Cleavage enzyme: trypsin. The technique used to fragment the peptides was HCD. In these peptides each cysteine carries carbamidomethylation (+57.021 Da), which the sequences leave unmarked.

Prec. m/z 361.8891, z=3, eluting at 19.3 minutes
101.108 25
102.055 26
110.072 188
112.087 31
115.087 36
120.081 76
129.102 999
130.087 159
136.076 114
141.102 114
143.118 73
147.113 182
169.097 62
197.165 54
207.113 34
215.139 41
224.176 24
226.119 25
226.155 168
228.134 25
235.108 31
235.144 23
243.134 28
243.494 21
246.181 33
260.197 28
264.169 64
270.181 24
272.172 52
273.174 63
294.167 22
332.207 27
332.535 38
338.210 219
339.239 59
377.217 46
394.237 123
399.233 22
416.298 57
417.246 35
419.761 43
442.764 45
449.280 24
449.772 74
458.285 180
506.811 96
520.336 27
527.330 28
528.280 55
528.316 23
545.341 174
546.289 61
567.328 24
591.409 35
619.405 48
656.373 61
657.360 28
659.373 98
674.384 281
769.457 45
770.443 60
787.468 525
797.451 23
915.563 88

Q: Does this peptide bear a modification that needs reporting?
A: No, there is none to report.

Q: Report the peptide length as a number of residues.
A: A total of 9 residues.

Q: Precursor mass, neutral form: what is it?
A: 1082.645 Da [(m/z − 1.00728) × 3].

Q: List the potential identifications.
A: APKLEERLK [99%]

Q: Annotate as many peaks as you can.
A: y1 (147.113), y2 (260.197), y3 (416.298), y4 (545.341), y4²⁺ (273.174), y5 (674.384), y6 (787.468), y6²⁺ (394.237), y7 (915.563), y7²⁺ (458.285), y8²⁺ (506.811), y8³⁺ (338.210), b2 (169.097), y1-H2O (129.102), y1-NH3 (130.087), y4-H2O (527.330), y4-NH3 (528.316), y4-H2O²⁺ (264.169), y5-H2O (656.373), y5-NH3 (657.360), y6-H2O (769.457), y6-NH3 (770.443), y7-H2O²⁺ (449.280), y7-NH3²⁺ (449.772), a2 (141.102), int. LE-CO (215.139), int. PK (226.155), int. LE (243.134), int. PKL (339.239), int. ERL (399.233), int. LEER (528.280), imm(K) (101.108), imm(E) (102.055), imm(R-NH3) (112.087)